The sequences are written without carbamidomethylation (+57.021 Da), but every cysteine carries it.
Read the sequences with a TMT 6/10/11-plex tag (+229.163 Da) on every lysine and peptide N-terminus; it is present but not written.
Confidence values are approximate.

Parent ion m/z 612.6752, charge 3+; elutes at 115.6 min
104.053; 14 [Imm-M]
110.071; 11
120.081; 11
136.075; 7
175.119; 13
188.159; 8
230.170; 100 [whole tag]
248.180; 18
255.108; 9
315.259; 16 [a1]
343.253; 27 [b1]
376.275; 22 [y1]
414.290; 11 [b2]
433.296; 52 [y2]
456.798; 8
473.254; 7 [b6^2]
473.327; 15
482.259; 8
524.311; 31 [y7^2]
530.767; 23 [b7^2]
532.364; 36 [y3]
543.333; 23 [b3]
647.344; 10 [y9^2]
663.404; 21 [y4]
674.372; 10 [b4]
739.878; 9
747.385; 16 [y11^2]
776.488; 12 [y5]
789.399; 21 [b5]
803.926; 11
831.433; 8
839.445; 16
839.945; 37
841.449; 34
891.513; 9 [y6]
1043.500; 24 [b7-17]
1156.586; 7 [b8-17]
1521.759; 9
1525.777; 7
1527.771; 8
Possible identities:
- LAEMDRDLMVGK: 0.99
Modifications: only the fixed ones
Backbone bonds with an ion: 11 of 11
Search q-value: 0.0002
Organism: Mus musculus
Observed mass: 1835.004 Da

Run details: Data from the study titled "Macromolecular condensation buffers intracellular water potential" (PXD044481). The sample derives from Mus musculus. Conditions of this sample: material: primary lung fibroblasts; tmt channels: control, hypoosmotic, hyperosmotic, low temperature, high temperature (duplicates) mixed in one run. enzyme=trypsin. Instrument: Q Exactive, HCD.